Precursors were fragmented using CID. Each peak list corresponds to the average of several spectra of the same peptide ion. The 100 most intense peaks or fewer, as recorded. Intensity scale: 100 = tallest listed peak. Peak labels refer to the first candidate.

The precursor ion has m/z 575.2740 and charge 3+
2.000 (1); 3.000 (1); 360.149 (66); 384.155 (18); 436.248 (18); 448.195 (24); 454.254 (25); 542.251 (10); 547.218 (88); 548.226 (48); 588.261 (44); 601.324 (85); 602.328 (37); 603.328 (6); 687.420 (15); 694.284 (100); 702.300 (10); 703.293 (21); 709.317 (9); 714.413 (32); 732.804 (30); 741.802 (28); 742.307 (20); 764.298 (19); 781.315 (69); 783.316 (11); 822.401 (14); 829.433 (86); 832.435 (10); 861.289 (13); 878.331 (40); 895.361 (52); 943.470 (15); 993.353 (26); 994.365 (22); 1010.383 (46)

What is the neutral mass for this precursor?
1722.800 Da = 3 × (m/z − 1.00728).

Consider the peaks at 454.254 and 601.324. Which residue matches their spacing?
Delta = 147.070; match: phenylalanine (F) (residue mass 147.068).

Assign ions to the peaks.
360.149 -> PDF internal | 384.155 -> y3 | 436.248 -> b4-H2O | 448.195 -> y7^2 | 454.254 -> b4 | 547.218 -> y4 | 548.226 -> y4 iso1 | 588.261 -> PDFLD internal | 601.324 -> b5 | 602.328 -> b5 iso1 | 603.328 -> b5 iso2 | 694.284 -> y5 | 702.300 -> PDFLDN internal | 714.413 -> b6 | 732.804 -> y12-H2O^2 | 741.802 -> y12^2 | 742.307 -> y12^2 iso1 | 764.298 -> y6-NH3 | 781.315 -> y6 | 829.433 -> b7 | 878.331 -> y7-NH3 | 895.361 -> y7 | 943.470 -> b8 | 993.353 -> y8-NH3 | 994.365 -> y8-NH3 iso1 | 1010.383 -> y8

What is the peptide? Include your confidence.
1. KIPDFLDNSFYHNN (prob. 99%)